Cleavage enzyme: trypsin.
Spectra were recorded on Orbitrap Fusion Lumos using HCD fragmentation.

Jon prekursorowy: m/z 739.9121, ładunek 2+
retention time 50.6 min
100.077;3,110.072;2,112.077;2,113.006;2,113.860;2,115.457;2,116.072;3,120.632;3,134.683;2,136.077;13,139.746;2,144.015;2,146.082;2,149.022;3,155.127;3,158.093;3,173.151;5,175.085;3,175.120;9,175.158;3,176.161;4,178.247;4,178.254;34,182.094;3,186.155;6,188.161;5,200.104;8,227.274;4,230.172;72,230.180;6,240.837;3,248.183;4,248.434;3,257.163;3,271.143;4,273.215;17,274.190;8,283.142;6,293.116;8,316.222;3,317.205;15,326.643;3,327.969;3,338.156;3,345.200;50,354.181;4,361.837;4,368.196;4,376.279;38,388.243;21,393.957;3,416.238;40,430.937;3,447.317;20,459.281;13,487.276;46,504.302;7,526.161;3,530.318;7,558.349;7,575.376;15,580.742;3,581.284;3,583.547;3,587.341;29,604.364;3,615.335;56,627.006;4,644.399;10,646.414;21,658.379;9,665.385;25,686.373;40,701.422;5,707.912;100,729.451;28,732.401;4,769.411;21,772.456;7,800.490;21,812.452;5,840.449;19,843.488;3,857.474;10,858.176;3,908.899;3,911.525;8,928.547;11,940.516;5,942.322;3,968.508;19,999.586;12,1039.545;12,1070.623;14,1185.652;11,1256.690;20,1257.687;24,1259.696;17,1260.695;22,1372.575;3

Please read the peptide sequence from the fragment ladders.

The precursor sits at m/z 739.9121 with charge 2+, so the neutral mass is 1477.810 Da.

The y ladder begins at 19.018 (water plus a proton) and is read from the C-terminus:
y1 376.279: +357.261 = K(+229.16)
y2 447.317: +71.038 = A
y3 575.376: +128.059 = Q
y4 646.414: +71.038 = A
What is left from the last y ion to MH+: 832.40 = a gap, not read here

Take a proton (1.007) as the start and read the b series from the N-terminus:
b1 345.200: +344.193 = D with the terminal +229.16
b2 416.238: +71.038 = A
b3 487.276: +71.038 = A
b4 615.335: +128.059 = Q
b5 686.373: +71.038 = A

b 686.373 plus y 646.414 differs from the neutral mass plus two protons by 147.04 = M(+15.99)

The peptide that matches is (+229.16)-DAAQAM(+15.99)AQAK(+229.16), with a calculated mass of 1477.796 Da.

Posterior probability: 99%
Annotated peaks: cleaved tag = 230.17, int(AAQ) = 271.14, a1 = 317.21, b1 = 345.20, y1 = 376.28, a2 = 388.24, b2 = 416.24, y2 = 447.32, a3 = 459.28, b3 = 487.28, y3-NH3 = 558.35, y3 = 575.38, a4 = 587.34, b4 = 615.34, y4 = 646.41, a5 = 658.38, b5 = 686.37, p-CH4SO++ = 707.91, y5-CH4SO = 729.45, b6-CH4SO = 769.41, y6-CH4SO = 800.49, b7-CH4SO = 840.45, y7-CH4SO = 928.55, b8-CH4SO = 968.51, y8-CH4SO = 999.59, b9-CH4SO = 1039.55, y9-CH4SO = 1070.62